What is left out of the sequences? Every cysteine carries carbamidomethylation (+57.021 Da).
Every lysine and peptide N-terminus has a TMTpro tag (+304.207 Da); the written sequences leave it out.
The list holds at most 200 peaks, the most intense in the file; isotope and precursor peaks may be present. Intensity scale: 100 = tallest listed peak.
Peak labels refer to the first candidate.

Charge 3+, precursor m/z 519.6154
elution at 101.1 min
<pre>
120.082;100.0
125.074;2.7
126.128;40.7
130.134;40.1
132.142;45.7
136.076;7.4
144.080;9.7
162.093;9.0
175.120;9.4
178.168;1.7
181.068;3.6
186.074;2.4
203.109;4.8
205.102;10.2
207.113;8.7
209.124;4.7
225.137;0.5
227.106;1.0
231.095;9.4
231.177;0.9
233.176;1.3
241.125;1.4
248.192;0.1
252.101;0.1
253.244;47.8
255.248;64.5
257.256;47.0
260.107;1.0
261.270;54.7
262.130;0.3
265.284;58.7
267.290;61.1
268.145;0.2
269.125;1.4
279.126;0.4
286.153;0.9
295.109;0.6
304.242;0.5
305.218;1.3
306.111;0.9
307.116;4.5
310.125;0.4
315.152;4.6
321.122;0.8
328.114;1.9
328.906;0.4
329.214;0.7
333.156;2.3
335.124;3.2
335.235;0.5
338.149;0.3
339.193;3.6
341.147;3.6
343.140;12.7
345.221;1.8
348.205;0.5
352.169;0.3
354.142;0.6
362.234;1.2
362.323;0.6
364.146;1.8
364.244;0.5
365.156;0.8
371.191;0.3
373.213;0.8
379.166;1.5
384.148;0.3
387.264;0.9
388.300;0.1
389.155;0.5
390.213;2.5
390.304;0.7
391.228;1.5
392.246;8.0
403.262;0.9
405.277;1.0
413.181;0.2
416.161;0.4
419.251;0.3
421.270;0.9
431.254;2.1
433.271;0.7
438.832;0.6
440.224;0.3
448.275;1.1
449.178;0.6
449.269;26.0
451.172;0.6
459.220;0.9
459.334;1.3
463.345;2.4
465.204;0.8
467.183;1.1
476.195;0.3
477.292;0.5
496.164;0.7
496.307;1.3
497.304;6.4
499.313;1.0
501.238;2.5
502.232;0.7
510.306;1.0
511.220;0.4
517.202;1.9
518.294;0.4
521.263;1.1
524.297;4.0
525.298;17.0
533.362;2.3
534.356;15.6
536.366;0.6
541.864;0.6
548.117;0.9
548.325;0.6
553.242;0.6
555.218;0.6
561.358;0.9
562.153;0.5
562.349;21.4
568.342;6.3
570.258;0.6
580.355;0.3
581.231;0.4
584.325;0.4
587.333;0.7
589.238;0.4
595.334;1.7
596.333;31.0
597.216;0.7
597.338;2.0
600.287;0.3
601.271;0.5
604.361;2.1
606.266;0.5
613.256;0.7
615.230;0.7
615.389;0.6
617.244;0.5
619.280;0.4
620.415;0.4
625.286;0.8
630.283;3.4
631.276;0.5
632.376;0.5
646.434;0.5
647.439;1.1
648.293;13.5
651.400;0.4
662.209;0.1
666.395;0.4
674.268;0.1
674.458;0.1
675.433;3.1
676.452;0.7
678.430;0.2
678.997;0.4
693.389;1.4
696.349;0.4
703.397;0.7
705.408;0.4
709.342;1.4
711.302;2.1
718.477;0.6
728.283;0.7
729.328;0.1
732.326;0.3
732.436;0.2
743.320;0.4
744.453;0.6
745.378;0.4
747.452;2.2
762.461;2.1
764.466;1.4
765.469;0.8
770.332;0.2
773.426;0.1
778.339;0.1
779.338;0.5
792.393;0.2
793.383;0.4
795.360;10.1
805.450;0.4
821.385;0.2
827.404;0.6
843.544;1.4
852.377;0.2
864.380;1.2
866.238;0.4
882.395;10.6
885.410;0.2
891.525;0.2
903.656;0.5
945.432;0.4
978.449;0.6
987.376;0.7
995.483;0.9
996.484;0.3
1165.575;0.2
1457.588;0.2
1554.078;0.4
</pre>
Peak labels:
- 175.120: y1 +R
- 390.213: y3 +SQ
- 648.293: y5 +EE
- 795.360: y6 +F
- 882.395: y7 +S
- 995.483: y8 +L
- 1165.575: y10 +GL
- 392.246: b1 +S
- 449.269: b2 +G
- 562.349: b3 +L
- 675.433: b4 +L
- 762.461: b5 +S
- 286.153: y2-NH3
- 501.238: y4-H2O
- 502.232: y4-NH3
- 630.283: y5-H2O
- 631.276: y5-NH3
- 778.339: y6-NH3
- 864.380: y7-H2O
- 978.449: y8-NH3
- 431.254: b2-H2O
- 744.453: b5-H2O
- 891.525: b6-H2O
- 364.244: a1
- 421.270: a2
- 534.356: a3
- 647.439: a4
- 120.082: imm F
- 126.128: reporter
- 130.134: reporter
- 132.142: reporter
- 996.484: y8 13C
Peptide: SGLLSFEESQR (99%)
Mods: only the fixed ones
Formula: C61[13C]7H110N16[15N]2O23
Calculated monoisotopic mass: 1555.8167 Da
Intensity explained: 38%
Bond coverage: 8 of 10
Residues whose order the peaks leave open: S9-Q10

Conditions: The sample was obtained from Cricetulus griseus. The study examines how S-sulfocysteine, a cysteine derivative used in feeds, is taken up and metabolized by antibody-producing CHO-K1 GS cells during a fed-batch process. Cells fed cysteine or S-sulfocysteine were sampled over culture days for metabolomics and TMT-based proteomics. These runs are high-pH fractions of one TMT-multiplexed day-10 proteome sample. Recorded for this sample: run type: fraction series; strain: CHO-K1 GS; material: cells; extract: tryptic peptides, high pH reversed-phase fraction; fraction: fraction 2. Protease for the digest: trypsin. The data come from timsTOF Pro.